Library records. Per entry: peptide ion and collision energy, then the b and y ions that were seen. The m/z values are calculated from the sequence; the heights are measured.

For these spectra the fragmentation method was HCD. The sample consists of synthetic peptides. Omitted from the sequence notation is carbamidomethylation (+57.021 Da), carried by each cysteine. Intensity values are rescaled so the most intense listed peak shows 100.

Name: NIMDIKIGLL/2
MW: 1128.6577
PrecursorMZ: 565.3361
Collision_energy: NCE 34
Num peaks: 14
132.102 15 y1
228.134 86 b2
245.186 7 y2
302.207 3 y3
359.175 11 b3
415.292 6 y4
474.202 12 b4
543.386 45 y5
587.286 3 b5
656.471 50 y6
828.465 2 b7
902.538 100 y8
998.570 1 b9
1015.622 2 y9

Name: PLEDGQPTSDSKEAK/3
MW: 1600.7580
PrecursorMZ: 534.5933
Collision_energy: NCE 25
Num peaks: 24
147.113 4 y1
211.144 27 b2
218.150 27 y2
281.663 8 y5²⁺
340.187 12 b3
347.193 3 y3
382.693 7 y7²⁺
455.214 14 b4
481.743 96 y9²⁺
512.235 7 b5
562.320 7 y5
574.283 14 y11²⁺
631.797 19 y12²⁺
640.294 47 b6
677.346 10 y6
692.815 33 b13²⁺
696.318 100 y13²⁺
728.334 4 b14²⁺
737.346 4 b7
752.860 40 y14²⁺
764.378 37 y7
865.426 11 y8
962.479 36 y9
1040.453 3 b10

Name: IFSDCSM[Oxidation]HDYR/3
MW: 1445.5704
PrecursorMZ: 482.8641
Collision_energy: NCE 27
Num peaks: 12
175.119 3 y1
261.160 16 b2
338.182 46 y2
453.209 5 y3
492.687 2 y7²⁺
550.200 10 y8²⁺
590.268 7 y4
593.716 100 y9²⁺
636.737 2 b10²⁺
667.250 59 y10²⁺
737.304 3 y5
824.336 4 y6

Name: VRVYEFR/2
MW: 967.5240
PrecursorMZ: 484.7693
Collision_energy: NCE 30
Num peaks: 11
175.119 27 y1
256.177 8 b2
322.187 100 y2
355.245 3 b3
435.235 3 y6²⁺
451.230 4 y3
518.309 10 b4
614.293 18 y4
647.351 84 b5
713.362 38 y5
794.420 15 b6

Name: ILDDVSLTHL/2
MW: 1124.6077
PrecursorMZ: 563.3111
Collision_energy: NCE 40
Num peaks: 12
132.102 5 y1
227.175 16 b2
269.161 100 y2
342.202 3 b3
370.208 44 y3
457.229 6 b4
483.293 8 y4
570.325 22 y5
669.393 10 y6
784.420 8 y7
899.447 18 y8
1012.531 10 y9

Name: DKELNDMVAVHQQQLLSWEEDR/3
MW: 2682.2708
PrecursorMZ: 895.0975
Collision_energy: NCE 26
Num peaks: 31
175.119 22 y1
244.129 44 b2
290.146 22 y2
373.172 56 b3
486.256 33 b4
626.803 11 b11²⁺
690.832 22 b12²⁺
715.326 11 b6
734.310 22 y5
754.862 11 b13²⁺
784.876 67 y12²⁺
818.891 22 b14²⁺
821.342 56 y6
869.929 44 y14²⁺
875.433 22 b15²⁺
919.463 44 y15²⁺
931.975 11 b16²⁺
934.427 44 y7
945.435 11 b8
984.983 44 y16²⁺
1042.497 33 y17²⁺
1047.510 33 y8
1099.518 100 y18²⁺
1115.540 22 b10
1156.060 89 y19²⁺
1175.569 33 y9
1220.582 89 y20²⁺
1255.087 11 b21²⁺
1303.628 33 y10
1431.686 22 y11
1568.745 22 y12

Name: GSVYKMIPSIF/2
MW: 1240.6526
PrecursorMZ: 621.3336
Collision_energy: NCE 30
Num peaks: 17
145.061 2 b2
166.086 80 y1
244.129 5 b3
279.170 32 y2
366.202 3 y3
407.193 9 b4
438.736 9 b8²⁺
463.255 58 y4
482.252 4 b9²⁺
535.287 11 b5
666.328 44 b6
779.412 100 b7
835.475 5 y7
876.465 4 b8
963.497 63 b9
998.538 9 y8
1076.581 24 b10

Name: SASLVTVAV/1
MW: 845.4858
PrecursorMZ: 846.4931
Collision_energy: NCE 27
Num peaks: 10
189.123 11 y2
246.108 13 b3
288.192 4 y3
359.193 78 b4
389.239 15 y4
458.261 100 b5
488.308 9 y5
559.309 76 b6
658.377 39 b7
729.414 33 b8